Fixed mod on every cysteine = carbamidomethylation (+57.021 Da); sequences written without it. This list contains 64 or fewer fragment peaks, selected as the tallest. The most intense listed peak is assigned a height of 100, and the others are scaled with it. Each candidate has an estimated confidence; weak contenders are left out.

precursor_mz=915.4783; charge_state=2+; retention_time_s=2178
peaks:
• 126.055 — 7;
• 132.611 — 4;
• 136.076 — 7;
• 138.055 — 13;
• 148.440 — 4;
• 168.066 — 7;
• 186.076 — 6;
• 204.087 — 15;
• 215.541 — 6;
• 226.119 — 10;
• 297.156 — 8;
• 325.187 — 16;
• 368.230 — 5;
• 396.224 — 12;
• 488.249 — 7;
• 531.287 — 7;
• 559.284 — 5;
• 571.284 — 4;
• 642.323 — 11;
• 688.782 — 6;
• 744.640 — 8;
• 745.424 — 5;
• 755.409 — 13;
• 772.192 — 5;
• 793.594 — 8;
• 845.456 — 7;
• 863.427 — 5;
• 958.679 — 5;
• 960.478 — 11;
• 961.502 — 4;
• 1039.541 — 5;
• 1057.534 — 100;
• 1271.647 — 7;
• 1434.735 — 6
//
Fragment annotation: 863.427 (y7) | 960.478 (y8) | 1057.534 (y9) | 1271.647 (y11) | 1434.735 (y12) | 297.156 (b3) | 396.224 (b4) | 559.284 (b5) | 642.323 (b6-H2O) | 755.409 (b7-H2O) | 368.230 (a4) | 226.119 (int PQ) | 325.187 (int PQV) | 488.249 (int PQVY) | 136.076 (imm Y)
Proposed sequence: APQVYTIPPP[Oxidation]KEQM[Oxidation]AK, probability 35%
Neutral mass: 1828.942 Da

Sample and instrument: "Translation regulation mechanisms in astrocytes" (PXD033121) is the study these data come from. Sampled organism(s): Mus musculus. Astrocyte polyribosome-associated proteins were identified by translating ribosome affinity purification (anti-GFP pull-down) from brains of BacTRAP mice expressing eGFP-tagged ribosomal protein L10a in astrocytes (Aldh1l1 promoter). Wild-type mouse brains processed the same way serve as negative controls; five biological replicates per genotype. The digest was prepared with trypsin. How were the spectra acquired? On Q Exactive HF, using HCD.